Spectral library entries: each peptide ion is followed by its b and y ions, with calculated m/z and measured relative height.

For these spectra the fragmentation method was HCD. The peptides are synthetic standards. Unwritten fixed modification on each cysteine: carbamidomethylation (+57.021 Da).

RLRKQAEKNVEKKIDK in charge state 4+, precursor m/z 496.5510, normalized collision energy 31
147.1128 36 y1
262.1397 9 y2
375.2238 9 y3
375.5598 18 b9(3+)
408.5826 18 b10(3+)
494.2951 27 b12(3+)
503.3188 18 y4
505.8145 27 b8(2+)
536.9934 18 b13(3+)
562.8360 18 b9(2+)
574.6881 27 b14(3+)
613.0304 100 b15(3+)
631.4138 18 y5
676.8915 18 b11(2+)
740.9390 9 b12(2+)
760.4564 9 y6

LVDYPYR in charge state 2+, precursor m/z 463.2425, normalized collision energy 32
175.1190 9 y1
213.1598 13 b2
328.1867 7 b3
338.1823 1 y2
435.2350 24 y3
598.2984 84 y4
713.3253 100 y5
812.3937 19 y6

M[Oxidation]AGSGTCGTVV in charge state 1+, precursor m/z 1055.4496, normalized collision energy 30
219.0798 100 b2
363.1333 71 b4
420.1548 74 b5
521.2025 88 b6
535.2545 93 y5
681.2331 45 b7
839.3022 88 b9
938.3706 38 b10

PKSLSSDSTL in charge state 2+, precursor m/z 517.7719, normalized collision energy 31
132.1019 100 y1
226.1550 45 b2
233.1496 82 y2
313.1870 21 b3
320.1816 9 y3
358.1847 23 b7(2+)
401.7007 18 b8(2+)
426.2711 21 b4
513.3031 15 b5
600.3351 13 b6
715.3621 54 b7
802.3941 66 b8
903.4418 69 b9

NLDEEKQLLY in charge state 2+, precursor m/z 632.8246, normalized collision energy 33
182.0812 98 y1
228.1343 69 b2
295.1652 60 y2
343.1612 19 b3
429.2036 6 b7(2+)
472.2038 15 b4
485.7456 3 b8(2+)
601.2464 26 b5
664.4028 18 y5
729.3414 30 b6
793.4454 11 y6
857.4000 100 b7
922.4880 8 y7
970.4840 81 b8
1037.5150 29 y8
1083.5681 11 b9

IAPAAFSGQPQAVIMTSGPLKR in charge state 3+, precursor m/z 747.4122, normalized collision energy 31
175.1190 20 y1
185.1284 19 b2
282.1812 7 b3
285.6897 2 y5(2+)
303.2139 3 y2
329.2057 3 y6(2+)
353.2183 11 b4
379.7296 10 y7(2+)
424.2554 8 b5
445.2498 13 y8(2+)
501.7919 12 y9(2+)
513.3508 12 y4
551.3260 6 y10(2+)
570.3722 24 y5
586.8446 5 y11(2+)
650.8739 4 y12(2+)
657.4042 35 y6
699.4003 100 y13(2+)
715.3774 3 b8
758.4519 61 y7
763.4296 4 y14(2+)
791.9403 18 y15(2+)
835.4564 43 y16(2+)
889.4924 83 y8
908.9905 36 y17(2+)
944.5091 40 y18(2+)
980.0276 18 y19(2+)
1002.5765 76 y9
1028.5541 16 y20(2+)
1064.0726 1 y21(2+)
1101.6449 28 y10
1172.6820 23 y11
1300.7406 6 y12
1397.7933 46 y13
1525.8519 1 y14
1582.8734 1 y15
1669.9054 1 y16

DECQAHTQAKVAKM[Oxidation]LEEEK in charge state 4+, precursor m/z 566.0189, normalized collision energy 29
147.1128 15 y1
245.0768 36 b2
276.1554 16 y2
397.6837 1 y6(2+)
405.1075 5 b3
405.1980 4 y3
497.2497 4 y8(2+)
507.6045 3 y13(3+)
534.2406 5 y4
553.2908 16 y14(3+)
576.9698 18 y15(3+)
610.8314 3 y10(2+)
619.6560 14 y16(3+)
647.3246 8 y5
662.6400 3 b17(3+)
670.3066 3 b12(2+)
672.9996 100 y17(3+)
716.0137 4 y18(3+)
734.3541 5 b13(2+)
760.9031 11 y13(2+)
794.3600 5 y6
829.4326 5 y14(2+)
864.9511 8 y15(2+)
922.4550 3 y7
993.4921 4 y8

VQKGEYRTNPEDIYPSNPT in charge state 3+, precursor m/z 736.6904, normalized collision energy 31
217.1183 100 y2
228.1343 12 b2
331.1612 6 y3
515.2460 7 y5
542.2933 1 b5
651.8255 2 b11(2+)
678.3093 2 y6
709.3389 26 b12(2+)
765.8810 24 b13(2+)
847.4127 24 b14(2+)
895.9390 2 b15(2+)
939.4550 3 b16(2+)
996.4765 6 b17(2+)
1076.5483 3 b9
1417.6707 3 b12
1530.7546 3 b13
1693.8180 3 b14

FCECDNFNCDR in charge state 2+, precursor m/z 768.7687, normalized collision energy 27
175.1190 15 y1
290.1459 10 y2
308.1064 63 b2
437.1489 17 b3
450.1765 22 y3
550.6978 3 y8(2+)
564.2195 47 y4
597.1796 5 b4
615.2191 2 y9(2+)
695.2344 26 y10(2+)
711.2879 30 y5
712.2065 4 b5
825.3308 34 y6
940.3577 38 y7
973.3179 4 b7
1087.3608 2 b8
1100.3884 66 y8
1229.4310 100 y9
1389.4617 6 y10